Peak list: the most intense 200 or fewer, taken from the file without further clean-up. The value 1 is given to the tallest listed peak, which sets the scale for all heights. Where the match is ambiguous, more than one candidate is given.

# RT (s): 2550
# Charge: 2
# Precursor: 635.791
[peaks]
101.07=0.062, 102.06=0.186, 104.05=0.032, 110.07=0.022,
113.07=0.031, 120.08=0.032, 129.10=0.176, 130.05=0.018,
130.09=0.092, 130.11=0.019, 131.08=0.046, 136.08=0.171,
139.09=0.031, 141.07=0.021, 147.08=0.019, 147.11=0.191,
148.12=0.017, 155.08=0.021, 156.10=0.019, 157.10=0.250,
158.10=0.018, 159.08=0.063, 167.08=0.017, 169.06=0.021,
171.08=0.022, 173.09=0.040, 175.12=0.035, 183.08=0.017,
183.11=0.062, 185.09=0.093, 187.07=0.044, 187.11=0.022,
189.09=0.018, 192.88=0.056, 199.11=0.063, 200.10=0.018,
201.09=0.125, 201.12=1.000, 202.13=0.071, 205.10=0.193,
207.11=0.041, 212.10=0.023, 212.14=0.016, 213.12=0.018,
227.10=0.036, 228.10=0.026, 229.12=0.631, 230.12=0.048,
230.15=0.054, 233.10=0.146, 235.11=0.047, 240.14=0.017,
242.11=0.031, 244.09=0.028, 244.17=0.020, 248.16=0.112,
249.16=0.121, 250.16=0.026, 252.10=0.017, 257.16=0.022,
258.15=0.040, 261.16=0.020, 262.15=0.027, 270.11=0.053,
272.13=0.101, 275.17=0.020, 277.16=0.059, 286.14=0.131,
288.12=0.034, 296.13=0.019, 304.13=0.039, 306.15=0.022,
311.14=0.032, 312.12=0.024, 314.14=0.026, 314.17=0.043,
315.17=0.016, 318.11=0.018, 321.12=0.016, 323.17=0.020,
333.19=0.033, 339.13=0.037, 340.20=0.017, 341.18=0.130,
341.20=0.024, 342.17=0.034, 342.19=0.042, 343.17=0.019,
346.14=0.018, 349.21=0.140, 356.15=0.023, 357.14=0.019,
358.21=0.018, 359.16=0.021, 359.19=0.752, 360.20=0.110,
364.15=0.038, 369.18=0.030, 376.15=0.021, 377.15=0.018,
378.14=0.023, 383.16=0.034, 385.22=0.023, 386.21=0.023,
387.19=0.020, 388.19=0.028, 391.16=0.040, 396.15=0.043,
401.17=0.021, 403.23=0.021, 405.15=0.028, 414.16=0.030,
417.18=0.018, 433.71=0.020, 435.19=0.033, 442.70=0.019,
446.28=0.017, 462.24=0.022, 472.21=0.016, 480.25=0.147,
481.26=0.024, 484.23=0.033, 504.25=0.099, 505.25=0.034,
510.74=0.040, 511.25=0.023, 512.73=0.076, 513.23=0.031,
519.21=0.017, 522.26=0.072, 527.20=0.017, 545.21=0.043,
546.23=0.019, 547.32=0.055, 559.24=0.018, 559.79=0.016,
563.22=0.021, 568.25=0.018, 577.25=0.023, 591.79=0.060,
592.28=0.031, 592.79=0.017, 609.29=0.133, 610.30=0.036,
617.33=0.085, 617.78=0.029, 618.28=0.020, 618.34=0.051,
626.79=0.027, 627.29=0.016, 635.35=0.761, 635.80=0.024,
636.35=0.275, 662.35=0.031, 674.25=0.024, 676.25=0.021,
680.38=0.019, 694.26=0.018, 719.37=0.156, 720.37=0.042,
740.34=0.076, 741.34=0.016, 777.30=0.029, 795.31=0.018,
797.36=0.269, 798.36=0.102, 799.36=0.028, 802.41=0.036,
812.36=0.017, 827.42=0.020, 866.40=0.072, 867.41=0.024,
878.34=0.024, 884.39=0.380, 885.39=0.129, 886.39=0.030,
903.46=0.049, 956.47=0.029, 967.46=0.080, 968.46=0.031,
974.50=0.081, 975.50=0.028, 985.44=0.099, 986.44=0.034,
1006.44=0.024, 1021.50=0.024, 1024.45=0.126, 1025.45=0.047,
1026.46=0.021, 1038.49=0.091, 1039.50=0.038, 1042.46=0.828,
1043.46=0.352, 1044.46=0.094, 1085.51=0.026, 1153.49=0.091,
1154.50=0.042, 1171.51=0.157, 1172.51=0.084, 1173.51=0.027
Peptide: VEGTSGMEMTTK, 0.99
Mods: none | Elemental formula: C50H87N13O21S2 | Monoisotopic mass: 1269.5581 Da | Share of listed intensity explained: 57% | Bond coverage: 11 of 11 | Taxon: Homo sapiens | Residues whose order the peaks leave open: none
Assignments: a2 (201.12), y10 (1042.46), a4 (359.19), b2 (229.12), y8 (884.39), y10 iso1 (1043.46), y7 (797.36), int(MT-CO) (205.10), y1 (147.11), immonium E (102.06), y1-H2O (129.10), y11 (1171.51), y4 (480.25), int(MT) (233.10), y3 (349.21), y5 (609.29), b3 (286.14), y8 iso1 (885.39), y10-H2O (1024.45), y2 (248.16), a4 iso1 (360.20), y7 iso1 (798.36), y9 (985.44), y10 iso2 (1044.46), y1-NH3 (130.09), y11-H2O (1153.49), y11 iso1 (1172.51), y6 (740.34), y10-H2O++ (512.73), a2 iso1 (202.13), int(GT) (159.08), y2-H2O (230.15), int(EGT-H2O) (270.11), b2 iso1 (230.12), y10-H2O iso1 (1025.45), int(GT-CO) (131.08), int(EG) (187.07), y11-H2O iso1 (1154.50), a3 (258.15), y5 iso1 (610.30), int(EGT) (288.12), y9 iso1 (986.44), immonium M (104.05), y10-H2O++ iso1 (513.23), y8 iso2 (886.39), b4-H2O (369.18), int(SGME) (405.15), y7 iso2 (799.36), y11 iso2 (1173.51), y4 iso1 (481.26), y11-H2O++ (577.25), int(TS-H2O) (171.08), y4-H2O (462.24), int(EG-H2O) (169.06), y10-H2O iso2 (1026.46), int(GT-H2O) (141.07), b4 (387.19), y1-H2O iso1 (130.11), y8++ (442.70), int(TS) (189.09), int(GME) (318.11), int(TSGM) (377.15), y1 iso1 (148.12), y6 iso1 (741.34)

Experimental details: The sample was obtained from Homo sapiens. Recorded for this sample: material: saliva; clinical group: healthy; fraction: 7. Precursor fragmentation: HCD.